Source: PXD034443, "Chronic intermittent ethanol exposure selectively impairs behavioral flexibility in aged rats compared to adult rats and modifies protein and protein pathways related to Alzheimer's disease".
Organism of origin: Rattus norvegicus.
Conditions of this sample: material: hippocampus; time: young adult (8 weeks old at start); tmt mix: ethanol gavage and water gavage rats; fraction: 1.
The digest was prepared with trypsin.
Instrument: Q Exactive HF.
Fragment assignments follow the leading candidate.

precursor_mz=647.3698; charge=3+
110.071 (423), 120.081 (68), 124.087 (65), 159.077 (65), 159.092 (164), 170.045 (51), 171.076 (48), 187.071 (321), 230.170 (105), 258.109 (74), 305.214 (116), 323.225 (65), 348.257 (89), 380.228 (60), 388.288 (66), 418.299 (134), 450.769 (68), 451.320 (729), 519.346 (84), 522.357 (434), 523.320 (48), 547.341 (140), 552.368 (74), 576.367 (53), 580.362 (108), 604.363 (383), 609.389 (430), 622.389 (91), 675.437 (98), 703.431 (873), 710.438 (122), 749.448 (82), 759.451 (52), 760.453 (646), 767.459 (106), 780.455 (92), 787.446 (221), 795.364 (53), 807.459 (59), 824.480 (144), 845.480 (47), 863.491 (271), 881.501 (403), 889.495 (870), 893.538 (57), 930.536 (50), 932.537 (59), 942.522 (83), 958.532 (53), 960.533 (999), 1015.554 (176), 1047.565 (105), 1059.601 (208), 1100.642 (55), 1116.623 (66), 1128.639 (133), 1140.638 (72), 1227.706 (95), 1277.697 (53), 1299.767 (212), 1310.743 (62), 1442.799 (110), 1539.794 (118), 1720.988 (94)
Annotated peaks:
mz,ion
451.320,y1+ +K(tmtpro)
522.357,y2+ +A
609.389,y3+ +S
710.438,y4+ +T
767.459,y5+ +G
824.480,y6+ +G
881.501,y7+ +G
418.299,b1+ +(tmtpro)-L
547.341,b2+ +E
604.363,b3+ +G
703.431,b4+ +V
760.453,b5+ +G
889.495,b6+ +E
960.533,b7+ +A
1059.601,b8+ +V
1116.623,b9+ +G
749.448,y5-H2O+
807.459,y6-NH3+
863.491,y7-H2O+
942.522,b7-H2O+
519.346,a2+
576.367,a3+
675.437,a4+
932.537,a7+
159.077,internal-GT
187.071,internal-EG
258.109,internal-GEA
305.214,cleaved tag
Suggested sequence: (tmtpro)-LEGVGEAVGGGTSAK(tmtpro)
Estimated probability: 99%
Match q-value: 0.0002
From protein: Golgin subfamily A member 4 (Golga4, Q5U4E6)
Species: Rattus norvegicus
Measured neutral mass: 1939.088 Da
Residues whose order the peaks leave open: none
Probable co-eluting peptide: (tmtpro)-TIMHLM(ox)INNTK(tmtpro) (3+, m/z 647.37): y2+ 552.368, y4+ 780.455, b4+ 787.446, y5+ 893.538, b6+ 1047.565